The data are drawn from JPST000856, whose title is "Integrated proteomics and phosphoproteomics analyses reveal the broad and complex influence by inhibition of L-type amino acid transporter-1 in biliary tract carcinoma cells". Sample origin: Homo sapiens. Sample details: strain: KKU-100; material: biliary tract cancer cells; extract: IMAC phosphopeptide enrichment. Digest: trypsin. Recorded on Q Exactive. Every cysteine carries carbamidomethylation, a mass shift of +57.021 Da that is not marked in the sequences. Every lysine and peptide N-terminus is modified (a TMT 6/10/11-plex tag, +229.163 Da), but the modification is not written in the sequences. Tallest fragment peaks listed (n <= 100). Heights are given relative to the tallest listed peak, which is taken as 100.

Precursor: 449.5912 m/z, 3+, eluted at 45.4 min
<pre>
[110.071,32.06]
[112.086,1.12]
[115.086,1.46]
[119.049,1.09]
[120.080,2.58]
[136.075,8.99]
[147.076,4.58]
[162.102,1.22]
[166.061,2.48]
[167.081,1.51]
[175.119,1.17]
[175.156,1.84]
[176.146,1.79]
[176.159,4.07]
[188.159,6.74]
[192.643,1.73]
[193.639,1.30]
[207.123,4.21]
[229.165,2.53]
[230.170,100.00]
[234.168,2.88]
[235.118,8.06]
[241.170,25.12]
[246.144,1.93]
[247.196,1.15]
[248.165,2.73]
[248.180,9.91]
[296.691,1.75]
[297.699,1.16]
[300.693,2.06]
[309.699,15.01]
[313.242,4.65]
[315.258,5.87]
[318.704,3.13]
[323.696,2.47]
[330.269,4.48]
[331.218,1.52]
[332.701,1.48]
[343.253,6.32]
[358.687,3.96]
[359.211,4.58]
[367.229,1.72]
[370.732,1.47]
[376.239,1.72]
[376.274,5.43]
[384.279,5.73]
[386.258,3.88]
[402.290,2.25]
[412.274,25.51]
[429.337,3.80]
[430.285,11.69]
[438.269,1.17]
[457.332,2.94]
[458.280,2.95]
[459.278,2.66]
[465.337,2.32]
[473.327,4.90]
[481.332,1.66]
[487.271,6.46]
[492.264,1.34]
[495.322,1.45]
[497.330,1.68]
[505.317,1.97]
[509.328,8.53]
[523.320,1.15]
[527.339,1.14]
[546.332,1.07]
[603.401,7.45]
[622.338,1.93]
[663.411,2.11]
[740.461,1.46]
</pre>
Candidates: {"LS(+79.97)PHKVQ": 0.99}
Calculated monoisotopic mass: 1345.7525 Da | Precursor mass error: -0.5 ppm | Explained intensity: 48% | Cleavages seen: 5 of 6 | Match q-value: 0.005 | Taxon: Homo sapiens | Neutral mass: 1345.752 Da | Cleavage: one end was not made by the enzyme
Explained peaks: Imm-H at 110.071 | y_1+ at 147.076 | tag ion at 230.170 | y_2+ at 246.144 | a_1+ at 315.258 | b_4-H3PO4++ at 323.696 | b_1+ at 343.253 | y_4++ at 370.732 | b_2-H3PO4+ at 412.274 | b_3-H3PO4+ at 509.328 | y_3+ at 603.401 | y_4+ at 740.461